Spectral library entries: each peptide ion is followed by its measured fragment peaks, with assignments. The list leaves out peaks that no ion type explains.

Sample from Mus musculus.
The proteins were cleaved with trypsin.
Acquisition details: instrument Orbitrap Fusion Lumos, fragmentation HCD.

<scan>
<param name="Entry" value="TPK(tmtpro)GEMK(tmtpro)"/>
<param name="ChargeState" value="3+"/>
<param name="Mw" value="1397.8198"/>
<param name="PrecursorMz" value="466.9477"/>
<ms2>
  <Peak mz="305.214" intensity="32" annotation="intact tag"/>
  <Peak mz="335.714" intensity="19" annotation="b4-H2O++"/>
  <Peak mz="344.719" intensity="11" annotation="b4++"/>
  <Peak mz="409.240" intensity="13" annotation="b5++"/>
  <Peak mz="451.320" intensity="100" annotation="y1"/>
  <Peak mz="582.361" intensity="56" annotation="y2"/>
  <Peak mz="631.410" intensity="7" annotation="b3"/>
  <Peak mz="711.403" intensity="11" annotation="y3"/>
  <Peak mz="768.425" intensity="58" annotation="y4"/>
</ms2>
</scan>
ID confidence: strong

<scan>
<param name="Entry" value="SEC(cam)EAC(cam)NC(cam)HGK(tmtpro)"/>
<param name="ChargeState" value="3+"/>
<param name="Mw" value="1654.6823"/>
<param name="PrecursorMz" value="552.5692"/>
<ms2>
  <Peak mz="102.055" intensity="11" annotation="Imm-E"/>
  <Peak mz="110.071" intensity="17" annotation="Imm-H"/>
  <Peak mz="189.087" intensity="100" annotation="a2"/>
  <Peak mz="199.071" intensity="10" annotation="b2-H2O"/>
  <Peak mz="217.082" intensity="39" annotation="b2"/>
  <Peak mz="262.086" intensity="17" annotation="internal EC(cam)-CO"/>
  <Peak mz="272.070" intensity="11" annotation="internal EC(cam)-H2O"/>
  <Peak mz="275.081" intensity="11" annotation="internal C(cam)N"/>
  <Peak mz="290.080" intensity="26" annotation="internal EC(cam)"/>
  <Peak mz="305.215" intensity="20" annotation="intact tag"/>
  <Peak mz="323.204" intensity="25" annotation="y3++"/>
  <Peak mz="361.118" intensity="22" annotation="internal C(cam)EA"/>
  <Peak mz="403.220" intensity="13" annotation="y4++"/>
  <Peak mz="435.111" intensity="9" annotation="internal C(cam)NC(cam)"/>
  <Peak mz="451.321" intensity="24" annotation="y1"/>
  <Peak mz="460.241" intensity="14" annotation="y5++"/>
  <Peak mz="508.341" intensity="91" annotation="y2"/>
  <Peak mz="531.744" intensity="7" annotation="y6-NH3++"/>
  <Peak mz="540.257" intensity="34" annotation="y6++"/>
  <Peak mz="575.775" intensity="48" annotation="y7++"/>
  <Peak mz="631.291" intensity="15" annotation="y8-H2O++"/>
  <Peak mz="640.298" intensity="19" annotation="y8++"/>
  <Peak mz="645.400" intensity="45" annotation="y3"/>
  <Peak mz="711.800" intensity="14" annotation="y9-NH3++"/>
  <Peak mz="720.311" intensity="14" annotation="y9++"/>
  <Peak mz="805.431" intensity="15" annotation="y4"/>
  <Peak mz="919.472" intensity="12" annotation="y5"/>
</ms2>
</scan>
ID confidence: very strong